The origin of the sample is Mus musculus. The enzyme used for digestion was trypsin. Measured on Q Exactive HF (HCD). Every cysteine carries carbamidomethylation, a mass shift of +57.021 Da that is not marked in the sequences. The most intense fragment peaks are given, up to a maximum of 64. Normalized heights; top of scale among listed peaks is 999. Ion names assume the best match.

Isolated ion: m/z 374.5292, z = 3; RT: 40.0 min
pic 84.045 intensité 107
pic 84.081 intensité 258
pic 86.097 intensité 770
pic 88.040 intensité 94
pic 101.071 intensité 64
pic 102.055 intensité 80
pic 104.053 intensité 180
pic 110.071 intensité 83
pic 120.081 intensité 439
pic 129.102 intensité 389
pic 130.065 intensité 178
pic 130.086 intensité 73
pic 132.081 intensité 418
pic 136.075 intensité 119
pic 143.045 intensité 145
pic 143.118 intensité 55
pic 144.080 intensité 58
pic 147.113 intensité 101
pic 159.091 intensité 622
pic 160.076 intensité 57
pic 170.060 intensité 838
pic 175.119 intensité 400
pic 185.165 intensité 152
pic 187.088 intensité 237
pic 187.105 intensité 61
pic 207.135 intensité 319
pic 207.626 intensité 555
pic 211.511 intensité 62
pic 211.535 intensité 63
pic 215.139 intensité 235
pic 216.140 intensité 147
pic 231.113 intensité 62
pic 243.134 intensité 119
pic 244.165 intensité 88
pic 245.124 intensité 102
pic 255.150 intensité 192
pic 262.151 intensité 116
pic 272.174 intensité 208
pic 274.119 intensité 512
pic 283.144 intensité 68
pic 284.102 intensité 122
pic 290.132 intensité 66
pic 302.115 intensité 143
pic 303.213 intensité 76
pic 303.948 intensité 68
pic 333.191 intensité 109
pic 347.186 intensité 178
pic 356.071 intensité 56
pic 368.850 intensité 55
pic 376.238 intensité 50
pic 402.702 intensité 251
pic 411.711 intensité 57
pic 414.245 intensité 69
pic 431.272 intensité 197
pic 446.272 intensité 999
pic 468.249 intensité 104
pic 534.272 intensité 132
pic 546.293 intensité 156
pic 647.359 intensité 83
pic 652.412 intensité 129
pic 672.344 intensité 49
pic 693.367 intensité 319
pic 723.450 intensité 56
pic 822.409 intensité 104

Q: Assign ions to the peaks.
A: y1 +R (175.119); y2 +K (303.213); y3 +Q (431.272); y3++ (216.140); y4 +D (546.293); y5 +F (693.367); y5++ (347.186); y6 +E (822.409); y6++ (411.711); y7++ +L (468.249); y3-NH3 (414.245); y3-NH3++ (207.626); y6-H2O++ (402.702); a2 (272.174); prec-NH3+++ (368.850); Imm-E-H2O (84.045); Imm-K-NH3 (84.081); Imm-L/I (86.097); Imm-D (88.040); Imm-Q (101.071); Imm-E (102.055); Imm-F (120.081); Imm-W (159.091)

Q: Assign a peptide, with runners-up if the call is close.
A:
1. WLEFDQKR, very high